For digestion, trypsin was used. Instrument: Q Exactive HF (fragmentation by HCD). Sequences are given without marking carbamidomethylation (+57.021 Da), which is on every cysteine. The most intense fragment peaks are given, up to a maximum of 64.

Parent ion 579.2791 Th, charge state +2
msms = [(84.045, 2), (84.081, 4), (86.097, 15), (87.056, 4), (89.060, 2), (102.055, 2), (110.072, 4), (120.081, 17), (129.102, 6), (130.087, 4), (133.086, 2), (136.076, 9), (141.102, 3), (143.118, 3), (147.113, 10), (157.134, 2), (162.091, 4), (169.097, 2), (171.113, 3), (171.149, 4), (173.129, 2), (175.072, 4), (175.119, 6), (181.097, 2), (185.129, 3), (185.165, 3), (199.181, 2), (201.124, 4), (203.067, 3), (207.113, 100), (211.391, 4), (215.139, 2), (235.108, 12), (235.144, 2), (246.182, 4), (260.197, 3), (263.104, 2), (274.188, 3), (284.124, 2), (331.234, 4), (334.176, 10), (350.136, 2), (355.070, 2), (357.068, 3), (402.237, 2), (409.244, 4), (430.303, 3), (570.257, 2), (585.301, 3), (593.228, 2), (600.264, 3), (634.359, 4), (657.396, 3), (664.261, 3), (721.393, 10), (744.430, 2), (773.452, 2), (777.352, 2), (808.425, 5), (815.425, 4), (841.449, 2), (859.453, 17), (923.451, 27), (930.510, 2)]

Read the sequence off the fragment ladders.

Converting the precursor at m/z 579.2791 (2+) to neutral mass gives 1156.544 Da.

The y series is read from the C-terminus and starts from water plus a proton (19.018):
y1 147.113: +128.095 = K
y2 260.197: +113.084 = L/I
y3 331.234: +71.037 = A
y4 430.303: +99.069 = V
y6 634.359: +204.056 = possibly G + M(+15.99) (order not shown)
y7 721.393: +87.034 = S
y8 808.425: +87.032 = S
y9 923.451: +115.026 = maybe D
Beyond the last y ion, up to the whole peptide (MH+): 234.10 = possibly A + Y, or F + S, or H + P (order not shown)

b ions in order from the N-terminus, measured from a proton (1.007):
b2 235.108: +234.101 = possibly A + Y, or F + S, or H + P (order not shown)
b3 350.136: +115.028 = maybe D

Reading, N- to C-terminus: [234.101][115.028]SS[204.056]VALK (unresolved stretches are given as masses). Mass does not tell L from I, so L stands for either.

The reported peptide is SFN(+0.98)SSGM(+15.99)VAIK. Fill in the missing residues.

234.101 = SF (calculated 234.100)
115.028 = N(+0.98) (calculated 115.027)
204.056 = GM(+15.99) (calculated 204.057)
Its calculated mass is 1156.543 Da, and the precursor gives 1156.544.

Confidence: 99%
Ions assigned: 84.081 (imm K-NH3) | 86.097 (imm L/I) | 120.081 (imm F) | 129.102 (y(1)-H2O) | 130.087 (y(1)-NH3) | 143.118 (VA-CO internal) | 147.113 (y(1)) | 157.134 (AI-CO internal) | 171.113 (VA internal) | 175.072 (SS internal) | 185.129 (AI internal) | 203.067 (N(+0.98)S internal) | 207.113 (a(2)) | 235.108 (b(2)) | 260.197 (y(2)) | 263.104 (FN(+0.98) internal) | 331.234 (y(3)) | 350.136 (b(3)) | 430.303 (y(4)) | 634.359 (y(6)) | 657.396 (y(7)-CH4SO) | 664.261 (b(7)-CH4SO) | 721.393 (y(7)) | 744.430 (y(8)-CH4SO) | 808.425 (y(8)) | 859.453 (y(9)-CH4SO) | 923.451 (y(9))